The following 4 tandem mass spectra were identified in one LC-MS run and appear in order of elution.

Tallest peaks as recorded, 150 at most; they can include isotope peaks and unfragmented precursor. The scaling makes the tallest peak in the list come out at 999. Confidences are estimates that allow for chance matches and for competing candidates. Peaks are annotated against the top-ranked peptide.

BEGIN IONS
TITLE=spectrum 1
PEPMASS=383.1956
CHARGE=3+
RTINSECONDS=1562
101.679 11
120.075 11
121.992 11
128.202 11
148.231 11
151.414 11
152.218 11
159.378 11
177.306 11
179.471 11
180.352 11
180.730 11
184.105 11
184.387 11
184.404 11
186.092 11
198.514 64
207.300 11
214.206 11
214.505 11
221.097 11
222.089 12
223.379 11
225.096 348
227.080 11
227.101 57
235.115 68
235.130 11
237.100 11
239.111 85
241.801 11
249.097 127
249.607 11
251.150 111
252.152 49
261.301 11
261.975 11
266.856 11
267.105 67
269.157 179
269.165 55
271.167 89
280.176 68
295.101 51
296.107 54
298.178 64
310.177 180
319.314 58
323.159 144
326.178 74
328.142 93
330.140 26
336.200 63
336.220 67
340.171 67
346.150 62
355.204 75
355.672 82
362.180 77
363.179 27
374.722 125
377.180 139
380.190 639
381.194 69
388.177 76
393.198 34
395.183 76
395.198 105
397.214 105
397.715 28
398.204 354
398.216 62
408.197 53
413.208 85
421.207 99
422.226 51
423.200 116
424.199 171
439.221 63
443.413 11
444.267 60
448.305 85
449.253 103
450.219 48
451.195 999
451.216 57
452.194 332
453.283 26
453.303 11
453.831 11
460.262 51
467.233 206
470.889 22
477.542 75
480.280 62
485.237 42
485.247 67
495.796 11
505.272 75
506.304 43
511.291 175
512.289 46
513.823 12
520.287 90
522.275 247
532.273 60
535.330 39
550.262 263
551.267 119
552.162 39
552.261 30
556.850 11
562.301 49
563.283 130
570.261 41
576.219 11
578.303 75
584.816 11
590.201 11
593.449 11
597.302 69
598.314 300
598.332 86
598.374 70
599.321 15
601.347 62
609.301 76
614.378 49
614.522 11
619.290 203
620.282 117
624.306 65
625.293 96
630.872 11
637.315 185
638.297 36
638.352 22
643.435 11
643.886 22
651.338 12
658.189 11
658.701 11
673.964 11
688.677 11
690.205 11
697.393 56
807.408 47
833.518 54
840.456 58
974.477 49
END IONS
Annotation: 269.17 -> y2+, 398.20 -> y3+, 511.29 -> y4+, 598.31 -> y5+, 697.39 -> y6+, 225.10 -> b2+, 451.20 -> b4+, 550.26 -> b5+, 251.15 -> y2-H2O+, 380.19 -> y3-H2O+, 619.29 -> b6-H2O+, 423.20 -> a4+, 381.19 -> y3-H2O+ M+1, 551.27 -> b5+ M+1, 599.32 -> y5+ M+1
Proposed sequence: SHPEVSIEHL 99%
Calculated monoisotopic mass: 1146.5669 Da
Explained intensity: 34%
Backbone bonds with an ion: 6 of 9
From protein: Mucin-5AC (MUC5AC, P98088)
Neutral mass: 1146.565 Da

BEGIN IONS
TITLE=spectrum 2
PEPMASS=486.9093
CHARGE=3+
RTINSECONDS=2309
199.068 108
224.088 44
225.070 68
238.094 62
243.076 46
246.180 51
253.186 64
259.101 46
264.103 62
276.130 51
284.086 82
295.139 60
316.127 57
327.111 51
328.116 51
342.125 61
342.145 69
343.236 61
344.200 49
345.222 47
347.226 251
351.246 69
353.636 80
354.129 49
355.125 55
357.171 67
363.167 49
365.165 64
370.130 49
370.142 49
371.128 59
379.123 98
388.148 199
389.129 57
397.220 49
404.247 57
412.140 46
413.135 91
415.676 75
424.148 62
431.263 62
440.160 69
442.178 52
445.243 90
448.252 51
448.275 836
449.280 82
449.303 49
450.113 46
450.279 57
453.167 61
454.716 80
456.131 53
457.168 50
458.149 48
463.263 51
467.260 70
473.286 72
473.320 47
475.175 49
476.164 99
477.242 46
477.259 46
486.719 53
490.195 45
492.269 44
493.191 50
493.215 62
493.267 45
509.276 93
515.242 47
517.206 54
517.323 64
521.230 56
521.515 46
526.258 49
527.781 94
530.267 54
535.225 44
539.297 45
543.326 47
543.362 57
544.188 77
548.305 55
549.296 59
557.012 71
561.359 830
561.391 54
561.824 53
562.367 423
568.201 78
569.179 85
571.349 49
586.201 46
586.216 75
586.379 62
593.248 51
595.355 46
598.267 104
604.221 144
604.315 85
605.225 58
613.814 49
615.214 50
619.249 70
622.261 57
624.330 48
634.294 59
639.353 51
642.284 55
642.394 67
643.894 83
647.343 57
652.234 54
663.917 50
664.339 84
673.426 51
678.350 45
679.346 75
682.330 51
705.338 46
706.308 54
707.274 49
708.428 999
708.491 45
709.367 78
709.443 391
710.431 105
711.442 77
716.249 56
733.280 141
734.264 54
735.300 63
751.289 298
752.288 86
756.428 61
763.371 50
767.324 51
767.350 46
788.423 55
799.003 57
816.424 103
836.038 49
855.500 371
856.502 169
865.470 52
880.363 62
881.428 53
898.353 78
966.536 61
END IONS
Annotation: 246.18 -> y2+, 347.23 -> y3+, 448.28 -> y4+, 561.36 -> y5+, 708.43 -> y6+, 855.50 -> y7+, 389.13 -> b4+, 476.16 -> b5+, 604.22 -> b6+, 751.29 -> b7+, 898.35 -> b8+, 966.54 -> y8-NH3+, 199.07 -> b2-H2O+, 458.15 -> b5-H2O+, 586.22 -> b6-H2O+, 733.28 -> b7-H2O+, 734.26 -> b7-NH3+, 363.17 -> int(SQF), 388.15 -> int(N[+0.9840]GSQ), 509.28 -> int(FFIT), 449.28 -> y4+ M+1, 562.37 -> y5+ M+1, 605.23 -> b6+ M+1, 752.29 -> b7+ M+1, 856.50 -> y7+ M+1
Proposed sequence: DTN[+0.9840]GSQFFITTVK 90%; alternatively DTNGSQ[+0.9840]FFITTVK 5%
Localization is not certain.
Calculated monoisotopic mass: 1457.7038 Da
Explained intensity: 42%
Backbone bonds with an ion: 8 of 12
Neutral mass: 1457.706 Da

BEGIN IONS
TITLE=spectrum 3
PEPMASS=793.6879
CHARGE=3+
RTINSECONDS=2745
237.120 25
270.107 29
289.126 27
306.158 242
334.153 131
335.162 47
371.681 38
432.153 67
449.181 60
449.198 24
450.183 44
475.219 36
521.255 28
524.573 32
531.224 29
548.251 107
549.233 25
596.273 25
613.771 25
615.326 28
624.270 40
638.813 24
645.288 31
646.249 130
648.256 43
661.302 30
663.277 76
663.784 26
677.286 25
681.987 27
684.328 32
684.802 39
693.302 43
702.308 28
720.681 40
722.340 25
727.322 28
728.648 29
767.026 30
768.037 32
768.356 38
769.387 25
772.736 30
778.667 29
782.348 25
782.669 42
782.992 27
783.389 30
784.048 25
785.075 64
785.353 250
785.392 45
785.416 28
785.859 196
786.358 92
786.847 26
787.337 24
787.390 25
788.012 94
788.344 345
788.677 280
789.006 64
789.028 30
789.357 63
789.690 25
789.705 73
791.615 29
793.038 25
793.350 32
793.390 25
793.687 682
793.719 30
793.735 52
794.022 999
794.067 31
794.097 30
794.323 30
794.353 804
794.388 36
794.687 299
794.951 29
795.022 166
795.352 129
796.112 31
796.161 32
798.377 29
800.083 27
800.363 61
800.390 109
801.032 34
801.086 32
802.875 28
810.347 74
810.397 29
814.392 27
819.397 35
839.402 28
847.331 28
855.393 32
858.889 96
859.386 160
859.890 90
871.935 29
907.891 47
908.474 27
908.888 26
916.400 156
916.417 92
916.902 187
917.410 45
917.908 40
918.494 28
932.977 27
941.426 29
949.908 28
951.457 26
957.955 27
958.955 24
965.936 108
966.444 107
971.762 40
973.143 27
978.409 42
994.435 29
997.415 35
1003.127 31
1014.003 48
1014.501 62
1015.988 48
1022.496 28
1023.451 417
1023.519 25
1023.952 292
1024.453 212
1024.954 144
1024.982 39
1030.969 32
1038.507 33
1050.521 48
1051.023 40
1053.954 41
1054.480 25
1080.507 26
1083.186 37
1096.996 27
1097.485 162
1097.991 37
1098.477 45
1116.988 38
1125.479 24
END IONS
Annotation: 768.36 -> y6+, 997.42 -> y9+, 693.30 -> y13++, 785.35 -> y15++, 858.89 -> y16++, 916.40 -> y17++, 965.94 -> y18++, 1023.45 -> y19++, 1097.00 -> y20++, 334.15 -> b2+, 449.18 -> b3+, 548.25 -> b4+, 663.28 -> b5+, 810.35 -> b6+, 994.44 -> b8+, 684.80 -> y13-NH3++, 907.89 -> y17-NH3++, 306.16 -> a2+, 782.35 -> a6+, 966.44 -> a8+, 788.01 -> parent-NH3+++, 793.69 -> parent+++, 785.86 -> y15++ M+1, 786.36 -> y15++ M+2, 794.02 -> parent+++ M+1, 859.39 -> y16++ M+1, 859.89 -> y16++ M+2, 916.90 -> y17++ M+1, 917.41 -> y17++ M+2, 917.91 -> y17++ M+3, 1023.95 -> y19++ M+1, 1024.45 -> y19++ M+2, 1024.95 -> y19++ M+3
Proposed sequence: WFDVDFPSPGPHGGDKETYNN 90%
Calculated monoisotopic mass: 2378.0240 Da
Explained intensity: 47%
Backbone bonds with an ion: 9 of 20
From protein: Mucin-5AC (MUC5AC, P98088)
Neutral mass: 2378.042 Da

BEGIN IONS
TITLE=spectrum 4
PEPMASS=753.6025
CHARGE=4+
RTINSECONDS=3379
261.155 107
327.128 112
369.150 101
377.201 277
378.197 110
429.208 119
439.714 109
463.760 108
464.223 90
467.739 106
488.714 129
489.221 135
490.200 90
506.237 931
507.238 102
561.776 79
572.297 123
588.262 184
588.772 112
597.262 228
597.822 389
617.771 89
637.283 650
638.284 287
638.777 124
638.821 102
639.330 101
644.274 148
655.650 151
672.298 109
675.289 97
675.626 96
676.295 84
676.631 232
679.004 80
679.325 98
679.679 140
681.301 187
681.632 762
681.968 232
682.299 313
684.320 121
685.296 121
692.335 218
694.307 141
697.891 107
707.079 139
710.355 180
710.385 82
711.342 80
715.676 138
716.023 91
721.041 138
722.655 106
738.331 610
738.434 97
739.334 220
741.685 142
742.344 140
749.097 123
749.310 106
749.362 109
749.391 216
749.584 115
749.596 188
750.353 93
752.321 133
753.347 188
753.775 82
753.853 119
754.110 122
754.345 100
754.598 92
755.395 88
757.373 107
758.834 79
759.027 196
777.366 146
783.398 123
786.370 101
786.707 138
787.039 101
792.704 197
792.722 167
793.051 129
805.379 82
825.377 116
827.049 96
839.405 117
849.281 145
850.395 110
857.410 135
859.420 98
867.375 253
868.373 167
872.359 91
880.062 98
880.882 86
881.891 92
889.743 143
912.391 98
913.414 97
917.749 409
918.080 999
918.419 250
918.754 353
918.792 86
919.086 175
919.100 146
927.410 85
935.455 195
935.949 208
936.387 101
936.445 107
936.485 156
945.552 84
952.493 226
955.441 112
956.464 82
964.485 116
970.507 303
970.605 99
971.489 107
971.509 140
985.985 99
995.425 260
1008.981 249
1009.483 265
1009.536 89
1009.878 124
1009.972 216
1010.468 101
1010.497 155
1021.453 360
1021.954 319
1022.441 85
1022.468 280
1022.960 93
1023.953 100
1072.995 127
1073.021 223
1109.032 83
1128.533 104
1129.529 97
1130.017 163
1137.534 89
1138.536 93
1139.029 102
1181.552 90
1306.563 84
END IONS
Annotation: 377.20 -> y3+, 506.24 -> y4+, 637.28 -> y5+, 738.33 -> y6+, 867.38 -> y7+, 995.43 -> y8+, 758.83 -> y12++, 1021.45 -> y17++, 681.30 -> y17+++, 850.40 -> y22+++, 917.75 -> y24+++, 955.44 -> y25+++, 857.41 -> b8+, 429.21 -> b8++, 970.51 -> b9+, 935.46 -> b17++, 1008.98 -> b18++, 1073.02 -> b19++, 715.68 -> b19+++, 1137.53 -> b20++, 489.22 -> y4-NH3+, 839.41 -> b8-H2O+, 952.49 -> b9-H2O+, 1128.53 -> b20-H2O++, 749.10 -> parent-H2O++++, 490.20 -> int(DKDM), 507.24 -> y4+ M+1, 638.28 -> y5+ M+1, 739.33 -> y6+ M+1, 868.37 -> y7+ M+1, 918.08 -> y24+++ M+1, 918.42 -> y24+++ M+2, 918.75 -> y24+++ M+3, 935.95 -> b17++ M+1, 936.45 -> b17++ M+2, 971.51 -> b9+ M+1, 1009.48 -> b18++ M+1, 1021.95 -> y17++ M+1
Proposed sequence: FLSN[+0.9840]GHVTIPGQQDKDMFQETMEAMR 90%
Calculated monoisotopic mass: 3010.3623 Da
Explained intensity: 40%
Backbone bonds with an ion: 13 of 25
Neutral mass: 3010.381 Da

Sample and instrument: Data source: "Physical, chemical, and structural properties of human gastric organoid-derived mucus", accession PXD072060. The study's record names Homo sapiens and Sus scrofa domesticus. Cleavage enzyme: trypsin. Instrument: Bruker Daltonics timsTOF series.